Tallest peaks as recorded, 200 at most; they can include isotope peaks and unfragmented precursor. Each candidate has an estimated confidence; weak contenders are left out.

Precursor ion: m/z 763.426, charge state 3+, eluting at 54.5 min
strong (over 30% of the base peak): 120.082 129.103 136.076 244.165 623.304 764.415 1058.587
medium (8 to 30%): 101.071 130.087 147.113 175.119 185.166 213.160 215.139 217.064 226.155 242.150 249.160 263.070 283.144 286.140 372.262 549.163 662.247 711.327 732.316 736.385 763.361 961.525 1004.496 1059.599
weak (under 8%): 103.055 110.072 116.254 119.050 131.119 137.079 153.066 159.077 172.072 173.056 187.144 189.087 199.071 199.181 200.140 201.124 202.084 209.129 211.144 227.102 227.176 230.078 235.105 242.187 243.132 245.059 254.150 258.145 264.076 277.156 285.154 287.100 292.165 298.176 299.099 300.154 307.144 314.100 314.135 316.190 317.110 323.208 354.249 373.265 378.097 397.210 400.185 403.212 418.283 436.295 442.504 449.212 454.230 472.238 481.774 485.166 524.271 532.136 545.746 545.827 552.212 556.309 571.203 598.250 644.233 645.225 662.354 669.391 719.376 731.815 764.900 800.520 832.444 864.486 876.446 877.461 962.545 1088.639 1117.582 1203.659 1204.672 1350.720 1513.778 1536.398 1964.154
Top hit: GDIYKGELQLIPPKLPESYK - very high
Modifications: none; Monoisotopic mass: 2287.2464 Da; Explained intensity: 44%; Bonds covered: 13 of 19; From protein: Pyruvate, phosphate dikinase (ppdK, A0A0B7GVS2); Location: 520-539; Precursor neutral mass: 2287.256 Da
Assignments: imm(Q) = 101.071 | y1-H2O+ = 129.103 | y1-NH3+ = 130.087 | imm(Y) = 136.076 | imm(Y) isotope = 137.079 | y1+ = 147.113 | b2+ = 173.056 | a3+ = 258.145 | b3+ = 286.140 | y2-H2O+ = 292.165 | internal GEL = 300.154 | internal PES = 314.135 | internal PPK = 323.208 | y3+ = 397.210 | internal IPPK = 436.295 | b4+ = 449.212 | y5+ = 623.304 | y6+ = 736.385 | y7+ = 864.486 | b8+ = 876.446 | y8+ = 961.525 | b9+ = 1004.496 | y9+ = 1058.587 | y9+ isotope = 1059.599 | b10+ = 1117.582
Further peaks fit a co-eluting peptide: M(+15.99)DDGNIIYFDNSSTTLIKPK (3+, m/z 763.38): y2+ = 244.165 | b2+ = 263.070 | y3+ = 372.262 | b3+ = 378.097 | b5+ = 549.163 | b6+ = 662.247 | y7+ = 800.520 | y10+ = 1088.639 | y11+ = 1203.659 | y12+ = 1350.720

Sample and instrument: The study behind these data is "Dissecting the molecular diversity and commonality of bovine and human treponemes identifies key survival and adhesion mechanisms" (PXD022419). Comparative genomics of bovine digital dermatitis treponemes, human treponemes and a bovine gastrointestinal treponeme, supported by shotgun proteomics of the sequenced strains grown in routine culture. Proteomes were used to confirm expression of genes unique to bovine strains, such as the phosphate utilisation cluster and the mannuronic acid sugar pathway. Conditions of this sample: material: cell pellet. The digesting enzyme was trypsin. Spectra were acquired on Q Exactive.